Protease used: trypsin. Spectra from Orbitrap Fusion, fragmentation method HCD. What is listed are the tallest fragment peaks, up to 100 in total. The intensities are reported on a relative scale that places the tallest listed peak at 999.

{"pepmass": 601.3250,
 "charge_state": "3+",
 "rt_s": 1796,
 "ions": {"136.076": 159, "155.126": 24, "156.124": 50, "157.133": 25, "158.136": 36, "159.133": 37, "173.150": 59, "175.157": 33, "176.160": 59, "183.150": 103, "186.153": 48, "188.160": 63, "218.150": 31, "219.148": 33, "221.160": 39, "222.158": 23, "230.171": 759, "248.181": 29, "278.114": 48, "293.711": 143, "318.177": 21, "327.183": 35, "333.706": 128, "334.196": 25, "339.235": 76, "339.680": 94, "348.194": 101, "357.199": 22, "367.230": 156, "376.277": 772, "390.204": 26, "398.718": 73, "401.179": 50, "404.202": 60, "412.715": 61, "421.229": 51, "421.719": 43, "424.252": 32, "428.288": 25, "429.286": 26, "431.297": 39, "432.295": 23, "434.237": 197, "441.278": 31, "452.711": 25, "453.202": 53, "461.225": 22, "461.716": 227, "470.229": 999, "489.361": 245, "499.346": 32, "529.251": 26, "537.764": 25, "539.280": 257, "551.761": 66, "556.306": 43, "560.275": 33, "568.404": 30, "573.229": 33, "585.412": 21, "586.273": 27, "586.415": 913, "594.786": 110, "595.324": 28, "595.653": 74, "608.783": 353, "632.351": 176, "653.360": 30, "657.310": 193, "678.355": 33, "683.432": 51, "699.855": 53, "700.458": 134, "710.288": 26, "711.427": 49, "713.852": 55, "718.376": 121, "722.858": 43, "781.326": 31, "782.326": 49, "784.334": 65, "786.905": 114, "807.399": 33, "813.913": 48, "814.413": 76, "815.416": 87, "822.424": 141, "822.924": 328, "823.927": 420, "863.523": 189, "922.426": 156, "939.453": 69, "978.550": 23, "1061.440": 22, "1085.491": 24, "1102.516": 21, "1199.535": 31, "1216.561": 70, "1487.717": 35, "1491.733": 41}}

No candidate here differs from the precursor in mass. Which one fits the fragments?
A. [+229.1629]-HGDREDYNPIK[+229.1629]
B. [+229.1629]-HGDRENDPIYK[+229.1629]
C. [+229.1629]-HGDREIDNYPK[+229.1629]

It is A, [+229.1629]-HGDREDYNPIK[+229.1629]. b and y ions with a match: 22 for A, 10 for B and 10 for C.

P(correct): 99%
Matched peaks: b6(2+) = 470.23; y3 = 586.42; y1 = 376.28; tag ion = 230.17; b8(2+) = 608.78; b3 = 539.28; y2 = 489.36; b6-NH3(2+) = 461.72; b9(2+) = 657.31; y5 = 863.52; y8(2+) = 632.35; Imm-Y = 136.08; b1 = 367.23; b6-NH3 = 922.43; y3(2+) = 293.71; y4 = 700.46; y10(2+) = 718.38; b4(2+) = 348.19; b4-NH3(2+) = 339.68; a1 = 339.24; precursor-NH3(3+) = 595.65; b8 = 1216.56; b6 = 939.45; b7(2+) = 551.76; b5(2+) = 412.72; b5-NH3(2+) = 404.20; b10(2+) = 713.85; y4-NH3 = 683.43; int. DRE = 401.18; int. YN = 278.11; b5-NH3 = 807.40; b4-NH3 = 678.36; b2 = 424.25; b8-NH3 = 1199.54; y3-H2O = 568.40; precursor-H2O(3+) = 595.32; b7-NH3 = 1085.49; y6 = 978.55; b6-H2O(2+) = 461.23; b7 = 1102.52